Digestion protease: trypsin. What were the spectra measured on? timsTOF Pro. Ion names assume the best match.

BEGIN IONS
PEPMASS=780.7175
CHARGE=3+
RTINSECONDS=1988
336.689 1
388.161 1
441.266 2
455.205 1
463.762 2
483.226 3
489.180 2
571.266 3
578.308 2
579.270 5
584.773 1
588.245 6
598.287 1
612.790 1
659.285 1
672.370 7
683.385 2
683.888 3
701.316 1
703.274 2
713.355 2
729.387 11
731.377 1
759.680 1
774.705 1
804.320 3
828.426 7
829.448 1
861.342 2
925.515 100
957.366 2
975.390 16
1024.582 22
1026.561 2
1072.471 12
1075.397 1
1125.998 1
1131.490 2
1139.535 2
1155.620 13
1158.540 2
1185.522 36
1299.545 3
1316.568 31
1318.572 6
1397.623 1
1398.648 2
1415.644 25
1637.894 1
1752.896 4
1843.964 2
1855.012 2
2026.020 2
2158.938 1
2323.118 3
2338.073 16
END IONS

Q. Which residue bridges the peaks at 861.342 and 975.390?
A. Gap 114.048: asparagine (N), residue mass 114.043.

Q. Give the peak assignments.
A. 672.370 -> y6; 336.689 -> y6²⁺; 729.387 -> y7; 925.515 -> y9; 1024.582 -> y10; 1155.620 -> y11; 578.308 -> y11²⁺; 683.385 -> y13²⁺; 1637.894 -> y16; 1752.896 -> y17; 2026.020 -> y19; 489.180 -> b4; 588.245 -> b5; 703.274 -> b6; 804.320 -> b7; 861.342 -> b8; 975.390 -> b9; 1185.522 -> b11; 1316.568 -> b12; 1415.644 -> b13; 957.366 -> b9-H2O; 1299.545 -> b12-NH3; 1397.623 -> b13-H2O; 774.705 -> p-H2O³⁺

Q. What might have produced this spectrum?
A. {"GQEC(pam)VDTGNPIMVPVGPETLGR": "85%"}

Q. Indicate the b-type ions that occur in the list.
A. b4, b5, b6, b7, b8, b9, b11, b12 and b13.